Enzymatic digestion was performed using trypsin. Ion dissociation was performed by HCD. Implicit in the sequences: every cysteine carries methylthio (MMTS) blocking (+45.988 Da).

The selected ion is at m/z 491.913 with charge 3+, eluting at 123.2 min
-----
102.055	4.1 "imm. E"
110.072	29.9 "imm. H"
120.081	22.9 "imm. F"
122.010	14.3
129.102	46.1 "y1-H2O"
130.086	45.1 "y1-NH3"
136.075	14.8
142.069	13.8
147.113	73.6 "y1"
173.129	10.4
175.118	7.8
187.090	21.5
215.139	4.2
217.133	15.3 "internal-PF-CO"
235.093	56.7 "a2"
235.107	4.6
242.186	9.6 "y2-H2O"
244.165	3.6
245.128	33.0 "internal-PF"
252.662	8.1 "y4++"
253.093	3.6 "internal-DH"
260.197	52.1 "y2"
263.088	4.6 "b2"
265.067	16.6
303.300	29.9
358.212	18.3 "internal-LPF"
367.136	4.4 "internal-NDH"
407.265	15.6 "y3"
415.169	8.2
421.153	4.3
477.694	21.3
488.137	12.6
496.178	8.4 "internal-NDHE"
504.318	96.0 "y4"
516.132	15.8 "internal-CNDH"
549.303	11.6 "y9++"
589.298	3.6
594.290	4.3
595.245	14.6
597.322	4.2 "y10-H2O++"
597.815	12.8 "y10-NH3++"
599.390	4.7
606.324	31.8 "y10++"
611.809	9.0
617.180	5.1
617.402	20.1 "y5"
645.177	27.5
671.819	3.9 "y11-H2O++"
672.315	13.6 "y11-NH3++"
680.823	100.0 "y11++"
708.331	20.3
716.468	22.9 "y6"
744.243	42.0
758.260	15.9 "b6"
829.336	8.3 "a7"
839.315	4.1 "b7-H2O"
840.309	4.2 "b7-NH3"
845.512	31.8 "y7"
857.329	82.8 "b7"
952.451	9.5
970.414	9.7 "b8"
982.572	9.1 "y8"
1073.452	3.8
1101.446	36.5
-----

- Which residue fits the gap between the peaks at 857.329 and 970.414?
  The gap equals 113.085 and corresponds to leucine or isoleucine (L/I), which has a residue mass of 113.084.

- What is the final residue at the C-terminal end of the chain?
  K, that is, lysine.

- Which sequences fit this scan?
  {"LCNDHEVLPFIK": "99%"}

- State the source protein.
  Heterogeneous nuclear ribonucleoprotein L-like (Hnrnpll, Q921F4), residues 522 to 533.

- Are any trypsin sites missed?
  Count: 0.